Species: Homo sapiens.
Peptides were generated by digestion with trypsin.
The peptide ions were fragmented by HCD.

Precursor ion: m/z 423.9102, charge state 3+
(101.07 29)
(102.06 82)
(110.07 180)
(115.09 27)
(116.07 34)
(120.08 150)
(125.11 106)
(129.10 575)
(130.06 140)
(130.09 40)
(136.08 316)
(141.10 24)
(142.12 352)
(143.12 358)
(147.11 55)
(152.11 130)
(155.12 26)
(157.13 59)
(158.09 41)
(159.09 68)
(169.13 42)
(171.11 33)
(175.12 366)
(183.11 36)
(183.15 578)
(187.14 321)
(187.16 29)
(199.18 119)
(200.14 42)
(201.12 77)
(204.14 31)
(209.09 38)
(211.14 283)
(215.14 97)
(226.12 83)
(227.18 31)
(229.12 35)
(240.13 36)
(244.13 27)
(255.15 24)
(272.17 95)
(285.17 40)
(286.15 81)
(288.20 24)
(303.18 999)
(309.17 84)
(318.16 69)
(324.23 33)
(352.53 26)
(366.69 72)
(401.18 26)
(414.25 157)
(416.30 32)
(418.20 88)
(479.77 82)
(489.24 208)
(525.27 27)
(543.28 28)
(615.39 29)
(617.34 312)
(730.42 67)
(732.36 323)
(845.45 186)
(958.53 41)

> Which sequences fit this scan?
1. LTPLLDKADQR (confidence 99%)

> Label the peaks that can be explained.
* 101.07 = Q immonium
* 158.09 = y1-NH3
* 175.12 = y1
* 183.15 = int(PL-CO)
* 187.14 = a2
* 199.18 = int(LL-CO)
* 200.14 = int(KA)
* 201.12 = int(LD-CO)
* 211.14 = int(PL)
* 215.14 = b2
* 227.18 = int(LL)
* 229.12 = int(LD)
* 244.13 = int(DK)
* 285.17 = y2-H2O
* 286.15 = y2-NH3
* 303.18 = y2
* 309.17 = y5^2+
* 324.23 = int(PLL)
* 352.53 = y9^3+
* 366.69 = y6^2+
* 401.18 = y3-NH3
* 418.20 = y3
* 479.77 = y8^2+
* 489.24 = y4
* 617.34 = y5
* 732.36 = y6
* 845.45 = y7
* 958.53 = y8